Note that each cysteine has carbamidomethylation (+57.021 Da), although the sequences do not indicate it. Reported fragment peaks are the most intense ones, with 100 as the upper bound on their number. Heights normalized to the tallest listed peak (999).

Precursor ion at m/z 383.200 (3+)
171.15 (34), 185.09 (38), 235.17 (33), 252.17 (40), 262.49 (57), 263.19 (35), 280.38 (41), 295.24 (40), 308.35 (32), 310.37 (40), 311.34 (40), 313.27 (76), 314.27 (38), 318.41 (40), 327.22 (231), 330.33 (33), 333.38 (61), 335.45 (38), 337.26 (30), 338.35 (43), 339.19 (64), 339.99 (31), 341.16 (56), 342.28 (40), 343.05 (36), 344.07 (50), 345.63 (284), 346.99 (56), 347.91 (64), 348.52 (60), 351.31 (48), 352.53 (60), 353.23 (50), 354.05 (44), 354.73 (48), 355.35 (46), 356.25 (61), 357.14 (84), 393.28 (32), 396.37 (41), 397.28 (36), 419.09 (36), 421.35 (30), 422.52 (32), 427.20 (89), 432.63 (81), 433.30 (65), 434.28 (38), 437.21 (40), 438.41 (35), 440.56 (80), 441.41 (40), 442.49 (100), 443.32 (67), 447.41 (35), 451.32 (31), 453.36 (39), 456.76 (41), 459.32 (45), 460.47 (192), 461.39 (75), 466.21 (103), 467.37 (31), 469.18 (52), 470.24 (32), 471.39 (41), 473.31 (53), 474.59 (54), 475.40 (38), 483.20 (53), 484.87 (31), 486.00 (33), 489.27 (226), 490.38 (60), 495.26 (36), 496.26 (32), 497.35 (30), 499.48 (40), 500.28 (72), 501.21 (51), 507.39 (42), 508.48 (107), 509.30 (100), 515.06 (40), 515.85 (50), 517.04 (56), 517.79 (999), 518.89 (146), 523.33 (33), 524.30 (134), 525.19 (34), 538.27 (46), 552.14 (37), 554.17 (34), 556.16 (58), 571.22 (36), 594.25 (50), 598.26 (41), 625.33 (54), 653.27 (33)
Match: LGIHEDSTNR(+6.02) (very strong)
Matched intensity: 29% | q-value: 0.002 | Protein: Heat shock protein HSP 90-beta (HSP90AB1, P08238) | Taxon: Homo sapiens | Stretches of unproven order: D6-T8, N9-R10
Peaks accounted for:
y_5	598.26
y_7^2	432.63
y_8^2	489.27
y_9^2	517.79
y_9^3	345.63
b_2	171.15
b_4	421.35
b_8^2	427.20
y_4-NH3	466.21
y_4-NH3+i	467.37

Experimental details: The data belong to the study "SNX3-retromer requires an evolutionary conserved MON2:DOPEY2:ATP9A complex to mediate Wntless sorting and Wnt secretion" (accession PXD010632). Sample from Homo sapiens. The sample: strain: RPE-1; material: cell lysate; extract: GFP nanotrap immunoprecipitation; silac channels: GFP (light), GFP-SNX3 (medium), GFP-SNX12 (heavy). The protease used was trypsin. Acquisition: CID on LTQ Orbitrap Velos. The fragment scans are low resolution (about ±0.5 m/z).